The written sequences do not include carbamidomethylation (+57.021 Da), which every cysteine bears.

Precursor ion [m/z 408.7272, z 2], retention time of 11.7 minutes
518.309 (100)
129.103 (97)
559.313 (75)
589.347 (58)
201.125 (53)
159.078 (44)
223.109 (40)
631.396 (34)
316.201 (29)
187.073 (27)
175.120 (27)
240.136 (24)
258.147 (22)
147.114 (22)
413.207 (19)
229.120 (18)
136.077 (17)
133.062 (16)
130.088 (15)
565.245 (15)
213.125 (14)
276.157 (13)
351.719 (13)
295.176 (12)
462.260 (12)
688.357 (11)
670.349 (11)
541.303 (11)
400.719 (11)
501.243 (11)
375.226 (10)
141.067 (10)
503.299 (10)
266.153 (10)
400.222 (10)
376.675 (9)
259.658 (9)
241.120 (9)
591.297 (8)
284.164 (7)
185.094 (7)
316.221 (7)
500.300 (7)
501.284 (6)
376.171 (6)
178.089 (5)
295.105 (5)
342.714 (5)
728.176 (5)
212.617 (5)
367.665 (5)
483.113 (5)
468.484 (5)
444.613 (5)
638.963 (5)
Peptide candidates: {"KEPSVEK": "99%"}
PTMs: none | Calculated mass: 815.4389 Da | Error: +1.2 ppm | Bonds covered: 6 of 6 | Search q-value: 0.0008 | Source protein: Uncharacterized abhydrolase domain-containing protein DDB_G0269086-like (LOC113499605, A0A7E5W617) | Organism: Trichoplusia ni | Measured neutral mass: 815.440 Da | Order not fixed by the main ion series: none
Identified fragments:
518.309 (100) unknown
129.103 (97) y1-H2O
559.313 (75) y5
589.347 (58) unknown
201.125 (53) unknown
159.078 (44) unknown
223.109 (40) unknown
631.396 (34) unknown
316.201 (29) unknown
187.073 (27) unknown
175.120 (27) unknown
240.136 (24) b2-H2O
258.147 (22) b2
147.114 (22) y1
413.207 (19) EPSV internal
229.120 (18) unknown
136.077 (17) unknown
133.062 (16) unknown
130.088 (15) y1-NH3
565.245 (15) unknown
213.125 (14) unknown
276.157 (13) y2
351.719 (13) unknown
295.176 (12) unknown
462.260 (12) y4
688.357 (11) y6
670.349 (11) b6
541.303 (11) b5
400.719 (11) unknown
501.243 (11) unknown
375.226 (10) y3
141.067 (10) unknown
503.299 (10) unknown
266.153 (10) PSV-H2O internal
400.222 (10) unknown
376.675 (9) unknown
259.658 (9) unknown
241.120 (9) b2-NH3
591.297 (8) unknown
284.164 (7) PSV internal
185.094 (7) unknown
316.221 (7) unknown
500.300 (7) unknown
501.284 (6) unknown
376.171 (6) unknown
178.089 (5) unknown
295.105 (5) unknown
342.714 (5) unknown
728.176 (5) unknown
212.617 (5) b4-H2O 2+
367.665 (5) unknown
483.113 (5) unknown
468.484 (5) unknown
444.613 (5) unknown
638.963 (5) unknown

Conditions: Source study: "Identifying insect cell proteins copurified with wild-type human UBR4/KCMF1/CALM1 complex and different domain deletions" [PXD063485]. Sampled organism(s): Trichoplusia ni. Recorded for this sample: strain: High Five cells; material: purified recombinant human UBR4/KCMF1/CALM1 complex with copurified insect proteins; extract: HisTrap affinity and size-exclusion purification. Cleavage enzyme: trypsin. Instrument and fragmentation method: Orbitrap Exploris 480, HCD.